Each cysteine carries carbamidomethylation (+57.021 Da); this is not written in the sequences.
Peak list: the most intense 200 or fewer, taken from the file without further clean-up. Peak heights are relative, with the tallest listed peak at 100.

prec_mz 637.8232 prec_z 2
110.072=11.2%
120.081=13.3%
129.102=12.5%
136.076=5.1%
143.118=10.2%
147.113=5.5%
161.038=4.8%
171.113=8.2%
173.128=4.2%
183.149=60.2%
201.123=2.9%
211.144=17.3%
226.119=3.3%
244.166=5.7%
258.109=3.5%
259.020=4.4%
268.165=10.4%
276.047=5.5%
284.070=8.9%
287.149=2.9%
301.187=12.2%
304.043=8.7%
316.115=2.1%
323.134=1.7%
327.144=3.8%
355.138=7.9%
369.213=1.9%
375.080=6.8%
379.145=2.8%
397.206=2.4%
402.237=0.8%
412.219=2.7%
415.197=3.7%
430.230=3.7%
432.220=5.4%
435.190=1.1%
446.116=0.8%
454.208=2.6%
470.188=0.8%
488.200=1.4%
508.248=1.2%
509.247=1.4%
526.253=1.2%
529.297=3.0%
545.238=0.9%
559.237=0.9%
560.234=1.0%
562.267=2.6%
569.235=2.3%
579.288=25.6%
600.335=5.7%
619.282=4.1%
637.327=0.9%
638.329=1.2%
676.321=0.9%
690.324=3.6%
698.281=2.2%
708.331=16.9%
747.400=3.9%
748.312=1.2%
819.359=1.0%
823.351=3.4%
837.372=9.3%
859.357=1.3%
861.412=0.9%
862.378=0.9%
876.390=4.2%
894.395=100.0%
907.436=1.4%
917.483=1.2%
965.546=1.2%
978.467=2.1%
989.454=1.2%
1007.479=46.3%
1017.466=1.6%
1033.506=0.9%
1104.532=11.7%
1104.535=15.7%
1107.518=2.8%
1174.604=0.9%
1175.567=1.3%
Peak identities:
y4	432.220
y5	579.288
y6	708.331
y7	837.372
y8	894.395
y9	1007.479
y10	1104.532
y11	1175.567
b2	171.113
b3	268.165
y3-H2O	258.109
y4-NH3	415.197
y5-NH3	562.267
y6-H2O	690.324
y7-H2O	819.359
y8-H2O	876.390
a2	143.118
int(PL-CO)	183.149
int(PL)	211.144
int(GEE)	316.115
int(PLGE)	397.206
int(PLGEE)	526.253
imm F	120.081
Possible sequences:
- VAPLGEEFREGA - 0.99
Molecular formula: C56H87N15O19 | Calculated monoisotopic mass: 1273.6303 Da | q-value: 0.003 | Taxon: Bos taurus | Observed mass: 1273.632 Da | Termini: one end was not made by the enzyme | Order not shown by the fragments: R9-A12

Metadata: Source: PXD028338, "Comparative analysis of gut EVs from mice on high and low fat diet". The origin of the sample is Mus musculus. Proteins were proteolysed with trypsin. Acquired on Q Exactive HF.